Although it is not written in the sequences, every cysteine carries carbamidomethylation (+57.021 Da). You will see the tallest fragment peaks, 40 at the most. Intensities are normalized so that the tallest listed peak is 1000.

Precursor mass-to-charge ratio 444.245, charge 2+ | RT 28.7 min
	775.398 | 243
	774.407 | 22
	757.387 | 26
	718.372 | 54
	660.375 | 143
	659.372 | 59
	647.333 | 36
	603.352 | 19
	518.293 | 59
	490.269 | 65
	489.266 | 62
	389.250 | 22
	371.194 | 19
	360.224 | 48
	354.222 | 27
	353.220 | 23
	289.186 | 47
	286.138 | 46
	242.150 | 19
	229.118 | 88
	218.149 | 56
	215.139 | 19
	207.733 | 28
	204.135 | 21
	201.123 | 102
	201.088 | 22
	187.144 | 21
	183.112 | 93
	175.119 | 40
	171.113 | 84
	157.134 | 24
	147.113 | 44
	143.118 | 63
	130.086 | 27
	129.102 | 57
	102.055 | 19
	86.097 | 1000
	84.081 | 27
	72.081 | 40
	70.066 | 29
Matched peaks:
y1 +K	147.113
y2 +A	218.149
y3 +A	289.186
y4 +A	360.224
y5 +E	489.266
y7 +GI	659.372
b2 +LD	229.118
b3 +G	286.138
y1-H2O	129.102
y1-NH3	130.086
a2	201.123
int. EA	201.088
imm. K-NH3	84.081
imm. L/I	86.097
imm. E	102.055
Candidate peptides:
#1 LDGIEAAAK (99%)
Modifications: none | Elemental formula: C38H66N10O14 | Explained intensity: 58% | From protein: Transcriptional regulatory protein PdtaR (RAM_31510, A0A9R0P1X4) | Protein positions: 74-82 | Observed mass: 886.475 Da
Likely also present: LGAEEITR, charge 2, m/z 444.74; its peaks: b2 171.113, y1 175.119, b3 242.150, b4 371.194, y3 389.250, y4 518.293, y5 647.333, y6 718.372, y7 775.398

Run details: Derived from Amycolatopsis mediterranei S699. Sample conditions: material: cells. Enzyme used for proteolysis: trypsin. MS used: Q Exactive.